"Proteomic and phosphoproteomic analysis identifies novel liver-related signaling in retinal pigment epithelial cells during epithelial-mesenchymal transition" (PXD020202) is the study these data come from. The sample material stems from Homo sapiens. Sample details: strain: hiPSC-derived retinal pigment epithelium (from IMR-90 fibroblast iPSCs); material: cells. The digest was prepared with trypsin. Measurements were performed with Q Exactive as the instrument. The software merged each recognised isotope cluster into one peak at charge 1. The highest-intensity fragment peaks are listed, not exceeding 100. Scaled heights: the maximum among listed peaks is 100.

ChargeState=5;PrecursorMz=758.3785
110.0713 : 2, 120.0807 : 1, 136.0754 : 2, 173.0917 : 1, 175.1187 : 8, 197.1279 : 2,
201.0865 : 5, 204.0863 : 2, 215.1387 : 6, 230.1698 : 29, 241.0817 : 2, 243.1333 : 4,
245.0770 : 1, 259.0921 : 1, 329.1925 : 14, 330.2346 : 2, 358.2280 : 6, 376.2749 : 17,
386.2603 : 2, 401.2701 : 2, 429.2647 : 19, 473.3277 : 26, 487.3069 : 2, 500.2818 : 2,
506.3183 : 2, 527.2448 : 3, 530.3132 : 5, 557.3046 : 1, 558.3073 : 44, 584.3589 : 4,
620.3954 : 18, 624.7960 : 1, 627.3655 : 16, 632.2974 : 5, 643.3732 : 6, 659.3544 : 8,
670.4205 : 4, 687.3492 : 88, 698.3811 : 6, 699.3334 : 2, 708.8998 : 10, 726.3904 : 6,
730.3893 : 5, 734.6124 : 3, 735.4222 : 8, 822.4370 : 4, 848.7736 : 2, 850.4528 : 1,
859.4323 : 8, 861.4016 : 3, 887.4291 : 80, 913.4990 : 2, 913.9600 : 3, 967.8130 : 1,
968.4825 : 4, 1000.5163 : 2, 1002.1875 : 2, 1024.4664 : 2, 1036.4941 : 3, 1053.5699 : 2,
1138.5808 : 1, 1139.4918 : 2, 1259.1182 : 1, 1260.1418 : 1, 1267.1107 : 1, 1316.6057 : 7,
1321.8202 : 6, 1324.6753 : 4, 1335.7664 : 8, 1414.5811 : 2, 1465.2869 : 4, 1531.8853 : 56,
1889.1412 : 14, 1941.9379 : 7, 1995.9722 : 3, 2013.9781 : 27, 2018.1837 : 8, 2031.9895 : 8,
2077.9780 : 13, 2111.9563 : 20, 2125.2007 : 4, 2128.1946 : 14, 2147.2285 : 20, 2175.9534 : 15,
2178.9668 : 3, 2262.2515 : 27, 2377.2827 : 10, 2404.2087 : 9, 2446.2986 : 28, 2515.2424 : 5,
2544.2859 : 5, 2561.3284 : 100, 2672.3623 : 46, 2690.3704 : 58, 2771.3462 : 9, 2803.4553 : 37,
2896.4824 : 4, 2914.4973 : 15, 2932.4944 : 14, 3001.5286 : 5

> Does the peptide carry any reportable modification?
Yes. To be listed: a TMT 6/10/11-plex tag on the N-terminus, phosphorylation on S11, a TMT 6/10/11-plex tag on K16, a TMT 6/10/11-plex tag on K19 and a TMT 6/10/11-plex tag on K25.

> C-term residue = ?
K, lysine.

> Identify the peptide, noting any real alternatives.
[+229.1629]-GAAEEAELEDS[+79.9663]DDEEK[+229.1629]PVK[+229.1629]QDDFPK[+229.1629] - confident

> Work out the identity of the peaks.
376.2749 y_1, 473.3277 y_2, 620.3954 y_3, 735.4222 y_4, 850.4528 y_5, 1335.7664 y_7, 1531.8853 y_9, 1889.1412 y_10, 2018.1837 y_11, 2147.2285 y_12, 2262.2515 y_13, 2377.2827 y_14, 2544.2859 y_15, 967.8130 y_18^3+, 358.2280 b_2, 429.2647 b_3, 558.3073 b_4, 687.3492 b_5, 887.4291 b_7, 1000.5163 b_8, 2446.2986 y_15-H3PO4, 2561.3284 y_16-H3PO4, 2690.3704 y_17-H3PO4, 2803.4553 y_18-H3PO4, 2932.4944 y_19-H3PO4, 330.2346 a_2, 401.2701 a_3, 530.3132 a_4, 659.3544 a_5, 859.4323 a_7, 173.0917 internal AE-CO, 197.1279 internal PV, 201.0865 internal AE, 215.1387 internal EL-CO, 241.0817 internal EE-H2O, 243.1333 internal EL, 245.0770 internal ED, 259.0921 internal EE, 487.3069 internal EK[+229.1629], 584.3589 internal EK[+229.1629]P, 120.0807 imm F, 230.1698 tag ion

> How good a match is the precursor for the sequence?
The calculated m/z is 758.3780, so the error is +0.7 ppm.

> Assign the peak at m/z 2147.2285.
The ion at m/z 2147.2285 is y_12, corresponding to the last 12 residues (EEKPVKQDDFPK), charge 1+.